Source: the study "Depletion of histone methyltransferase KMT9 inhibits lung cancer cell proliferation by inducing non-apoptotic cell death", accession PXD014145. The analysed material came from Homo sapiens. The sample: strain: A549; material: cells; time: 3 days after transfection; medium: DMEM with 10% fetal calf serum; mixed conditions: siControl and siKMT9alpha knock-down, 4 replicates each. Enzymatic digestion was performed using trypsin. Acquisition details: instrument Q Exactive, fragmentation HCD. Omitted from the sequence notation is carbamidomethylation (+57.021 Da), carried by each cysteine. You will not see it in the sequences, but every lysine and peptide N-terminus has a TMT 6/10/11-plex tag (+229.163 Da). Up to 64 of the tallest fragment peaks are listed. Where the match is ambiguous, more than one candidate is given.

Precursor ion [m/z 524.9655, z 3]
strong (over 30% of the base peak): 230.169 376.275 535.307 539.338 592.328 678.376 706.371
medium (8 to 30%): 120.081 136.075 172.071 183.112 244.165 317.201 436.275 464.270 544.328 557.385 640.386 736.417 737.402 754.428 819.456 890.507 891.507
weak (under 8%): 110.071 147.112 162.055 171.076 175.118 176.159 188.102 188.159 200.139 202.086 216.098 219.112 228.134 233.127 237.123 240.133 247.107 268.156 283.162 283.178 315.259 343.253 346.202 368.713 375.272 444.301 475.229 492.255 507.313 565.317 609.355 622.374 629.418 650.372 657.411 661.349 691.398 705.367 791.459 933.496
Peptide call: SFAGNLNTYK (confident, 99%)
Theoretical neutral mass: 1571.8713 Da; Mass error: +2.1 ppm; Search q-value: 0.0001
Peaks accounted for: 706.371 b(5) | 376.275 y(1) | 592.328 b(4) | 539.338 y(2) | 230.169 intact tag | 535.307 b(3) | 678.376 a(5) | 464.270 b(2) | 640.386 y(3) | 136.075 imm. Y | 737.402 y(4)-NH3 | 819.456 b(6) | 317.201 b(1) | 120.081 imm. F | 754.428 y(4) | 172.071 internal-GN | 736.417 y(4)-H2O | 436.275 a(2) | 507.313 a(3) | 216.098 internal-NT | 791.459 a(6) | 228.134 internal-NL | 200.139 internal-NL-CO | 933.496 b(7) | 188.102 internal-NT-CO | 368.713 y(4)-H2O²⁺ | 219.112 internal-FA | 622.374 y(3)-H2O